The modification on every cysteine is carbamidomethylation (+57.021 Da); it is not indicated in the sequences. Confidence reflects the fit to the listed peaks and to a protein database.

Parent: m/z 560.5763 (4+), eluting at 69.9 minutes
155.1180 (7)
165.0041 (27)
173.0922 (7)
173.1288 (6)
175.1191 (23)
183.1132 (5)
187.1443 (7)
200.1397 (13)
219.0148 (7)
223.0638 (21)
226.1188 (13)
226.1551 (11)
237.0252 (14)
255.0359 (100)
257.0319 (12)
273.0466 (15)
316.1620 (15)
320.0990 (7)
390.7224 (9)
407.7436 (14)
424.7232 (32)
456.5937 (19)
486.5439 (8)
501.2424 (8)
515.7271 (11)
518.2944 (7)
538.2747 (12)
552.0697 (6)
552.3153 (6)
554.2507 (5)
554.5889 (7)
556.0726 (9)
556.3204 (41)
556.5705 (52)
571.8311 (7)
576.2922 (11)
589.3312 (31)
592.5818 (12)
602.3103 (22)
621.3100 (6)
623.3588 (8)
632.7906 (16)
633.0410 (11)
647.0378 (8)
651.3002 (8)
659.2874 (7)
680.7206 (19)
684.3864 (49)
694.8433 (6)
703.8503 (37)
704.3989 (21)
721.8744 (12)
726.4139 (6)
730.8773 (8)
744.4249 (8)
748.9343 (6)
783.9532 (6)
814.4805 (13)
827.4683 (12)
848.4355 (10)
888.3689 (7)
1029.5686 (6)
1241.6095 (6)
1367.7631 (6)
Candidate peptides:
1. KATATISAKPQITNPKAEITR | 0.99
PTMs: none | Formula: C97H171N29O31 | Calculated monoisotopic mass: 2238.2696 Da | Error: +2.9 ppm | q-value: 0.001 | Protein match: WW domain-binding protein 11 (WBP11, Q9Y2W2) | Protein positions: 557-577 | Taxon: Homo sapiens | Neutral mass: 2238.276 Da | Order not fixed by the main ion series: T5-I6, P10-Q11, T13-N14, P15-K16, E18-T20
Identified fragments: [(175.1191, "y1"), (183.1132, "b2-NH3"), (200.1397, "b2"), (407.7436, "y7++"), (456.5937, "y12+++"), (518.2944, "y4"), (556.0726, "prec-H2O++++"), (556.3204, "prec-NH3++++"), (556.5705, "prec-NH3++++ isotope"), (571.8311, "y10++"), (589.3312, "y5"), (623.3588, "y17+++"), (647.0378, "y18+++"), (680.7206, "y19+++"), (684.3864, "y12++"), (704.3989, "y20+++"), (726.4139, "b8-H2O"), (744.4249, "b8"), (783.9532, "y14++"), (814.4805, "y7"), (827.4683, "y15++"), (1029.5686, "y9"), (1367.7631, "y12")]

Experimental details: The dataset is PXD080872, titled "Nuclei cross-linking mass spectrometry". Sample organism: Homo sapiens. Enzymatic digestion was performed using trypsin. MS instrument: Orbitrap Exploris 480 | fragmentation: HCD.